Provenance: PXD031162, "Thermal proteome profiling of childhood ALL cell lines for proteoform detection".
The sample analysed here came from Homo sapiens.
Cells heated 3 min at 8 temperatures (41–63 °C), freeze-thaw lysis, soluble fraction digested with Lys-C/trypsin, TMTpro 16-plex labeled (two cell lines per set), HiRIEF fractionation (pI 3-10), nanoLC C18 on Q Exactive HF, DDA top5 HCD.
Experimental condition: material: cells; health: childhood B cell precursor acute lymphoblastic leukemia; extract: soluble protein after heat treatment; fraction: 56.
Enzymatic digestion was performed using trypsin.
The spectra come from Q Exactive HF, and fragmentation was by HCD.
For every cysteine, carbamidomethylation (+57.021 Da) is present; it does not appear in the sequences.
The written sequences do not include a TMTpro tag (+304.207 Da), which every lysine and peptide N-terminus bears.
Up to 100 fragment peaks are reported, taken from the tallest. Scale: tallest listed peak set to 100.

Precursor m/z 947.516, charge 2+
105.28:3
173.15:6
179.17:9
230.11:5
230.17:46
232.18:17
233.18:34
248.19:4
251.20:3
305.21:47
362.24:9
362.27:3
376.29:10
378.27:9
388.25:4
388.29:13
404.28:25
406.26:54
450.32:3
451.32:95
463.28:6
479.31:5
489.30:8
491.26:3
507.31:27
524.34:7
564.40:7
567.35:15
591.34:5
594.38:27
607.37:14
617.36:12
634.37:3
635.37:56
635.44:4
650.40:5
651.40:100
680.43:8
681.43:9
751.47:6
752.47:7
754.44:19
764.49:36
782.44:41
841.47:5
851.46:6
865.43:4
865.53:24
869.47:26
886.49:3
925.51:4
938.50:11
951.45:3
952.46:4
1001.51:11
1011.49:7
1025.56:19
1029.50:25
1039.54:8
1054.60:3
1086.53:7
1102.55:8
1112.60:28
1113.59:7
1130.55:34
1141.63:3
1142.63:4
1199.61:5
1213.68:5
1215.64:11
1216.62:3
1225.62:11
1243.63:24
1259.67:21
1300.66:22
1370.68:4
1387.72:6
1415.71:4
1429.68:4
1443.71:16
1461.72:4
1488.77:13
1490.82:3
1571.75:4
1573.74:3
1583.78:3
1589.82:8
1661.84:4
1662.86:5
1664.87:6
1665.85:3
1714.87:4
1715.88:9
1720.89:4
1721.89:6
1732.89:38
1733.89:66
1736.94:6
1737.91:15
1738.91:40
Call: TTQFSCTLGE(+14.02)K
Assignment confidence: fairly confident, 90%
Mods: methylation on E10 | Formula: C70[13C]14H138N16[15N]4O26S | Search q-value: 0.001 | Source protein: Fatty acid-binding protein 5 (FABP5, Q01469) | Protein positions: 62-72 | Order taken from the database: none
Fragment annotation:
  651.40 y3+
  451.32 y1+
  635.37 b3+
  406.26 b1+
  305.21 tag ion
  782.44 b4+
  764.49 y4+
  1130.55 b7+
  1112.60 y7+
  507.31 b2+
  594.38 y2+
  869.47 b5+
  1029.50 b6+
  865.53 y5+
  1243.63 b8+
  1300.66 b9+
  1259.67 y8+
  1025.56 y6+
  754.44 a4+
  1443.71 b10+
  607.37 a3+
  1488.77 y10+
  617.36 b3-H2O+
  1001.51 a6+
  1215.64 a8+
  1225.62 b8-H2O+
  378.27 a1+
  1102.55 a7+
  489.30 b2-H2O+
  1011.49 b6-H2O+
  851.46 b5-H2O+
  1387.72 y9+
  841.47 a5+
  479.31 a2+
  230.11 int. TQ